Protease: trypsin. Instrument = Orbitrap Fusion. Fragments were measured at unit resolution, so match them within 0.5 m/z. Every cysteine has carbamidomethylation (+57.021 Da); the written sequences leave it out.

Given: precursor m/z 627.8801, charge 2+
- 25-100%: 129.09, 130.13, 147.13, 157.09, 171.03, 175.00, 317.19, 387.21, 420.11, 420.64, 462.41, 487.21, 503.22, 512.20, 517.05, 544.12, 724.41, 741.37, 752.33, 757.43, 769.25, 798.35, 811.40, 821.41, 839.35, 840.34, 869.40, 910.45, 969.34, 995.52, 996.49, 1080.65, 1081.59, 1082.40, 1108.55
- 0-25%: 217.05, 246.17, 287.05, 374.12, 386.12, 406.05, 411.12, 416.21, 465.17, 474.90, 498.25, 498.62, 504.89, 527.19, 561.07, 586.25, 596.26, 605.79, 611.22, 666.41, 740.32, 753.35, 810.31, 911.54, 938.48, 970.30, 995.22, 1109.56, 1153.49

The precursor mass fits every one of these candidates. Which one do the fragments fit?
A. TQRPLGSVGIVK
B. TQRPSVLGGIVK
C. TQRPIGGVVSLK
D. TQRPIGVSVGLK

Choice D (TQRPIGVSVGLK). Totals of matched b and y ions: 13 for A, 12 for B, 9 for C and 16 for D.

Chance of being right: 0.99
Peak identities: 129.09 y(1)-H2O; 147.13 y(1); 317.19 y(3); 386.12 b(3); 416.21 y(4); 420.11 b(8)++; 465.17 b(4)-H2O; 498.25 b(10)++; 503.22 y(5); 596.26 b(5); 752.33 b(7); 753.35 b(7) M+1; 811.40 a(8); 821.41 b(8)-H2O; 839.35 b(8); 869.40 y(9); 938.48 b(9); 995.52 b(10); 996.49 b(10) M+1; 1108.55 b(11); 1109.56 b(11) M+1; 1153.49 y(11)